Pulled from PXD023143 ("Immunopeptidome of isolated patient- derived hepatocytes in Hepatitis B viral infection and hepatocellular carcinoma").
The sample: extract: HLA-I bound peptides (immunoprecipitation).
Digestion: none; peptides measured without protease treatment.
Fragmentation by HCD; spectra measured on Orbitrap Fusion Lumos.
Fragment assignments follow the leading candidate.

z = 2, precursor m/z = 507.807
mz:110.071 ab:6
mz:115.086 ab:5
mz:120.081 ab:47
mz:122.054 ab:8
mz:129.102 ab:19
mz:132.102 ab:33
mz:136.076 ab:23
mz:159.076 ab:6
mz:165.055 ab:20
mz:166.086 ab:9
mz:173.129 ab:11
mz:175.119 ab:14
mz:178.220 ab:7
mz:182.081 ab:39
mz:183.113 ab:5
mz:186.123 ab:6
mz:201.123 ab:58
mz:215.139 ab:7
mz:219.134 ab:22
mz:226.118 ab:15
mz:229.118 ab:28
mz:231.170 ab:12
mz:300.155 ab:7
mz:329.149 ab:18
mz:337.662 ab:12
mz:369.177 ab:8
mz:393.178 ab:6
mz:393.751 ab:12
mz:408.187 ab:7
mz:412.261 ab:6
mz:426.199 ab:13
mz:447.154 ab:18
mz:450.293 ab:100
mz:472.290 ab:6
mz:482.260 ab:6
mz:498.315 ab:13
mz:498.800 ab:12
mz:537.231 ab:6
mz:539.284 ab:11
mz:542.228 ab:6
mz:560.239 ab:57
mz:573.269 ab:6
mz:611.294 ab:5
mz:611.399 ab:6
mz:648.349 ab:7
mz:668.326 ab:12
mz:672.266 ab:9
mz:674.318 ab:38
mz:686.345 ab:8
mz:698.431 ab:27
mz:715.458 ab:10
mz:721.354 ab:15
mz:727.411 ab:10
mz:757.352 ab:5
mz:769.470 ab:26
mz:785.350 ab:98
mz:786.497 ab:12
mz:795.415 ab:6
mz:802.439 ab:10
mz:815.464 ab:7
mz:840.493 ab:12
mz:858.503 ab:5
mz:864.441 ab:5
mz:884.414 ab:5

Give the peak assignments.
{"y8²⁺": 450.29, "a2": 201.12, "b2": 229.12, "y6-NH3": 698.43, "y7-NH3": 769.47, "y1": 175.12, "y4-NH3": 498.32, "b8": 840.49, "y7²⁺": 393.75, "p-H2O²⁺": 498.80, "y7": 786.50, "b7": 727.41, "y6": 715.46, "b4-H2O": 369.18, "b3": 300.16, "b5-H2O": 482.26, "y5-NH3": 611.40}

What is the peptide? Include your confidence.
* DLASIARLR, probability 0.99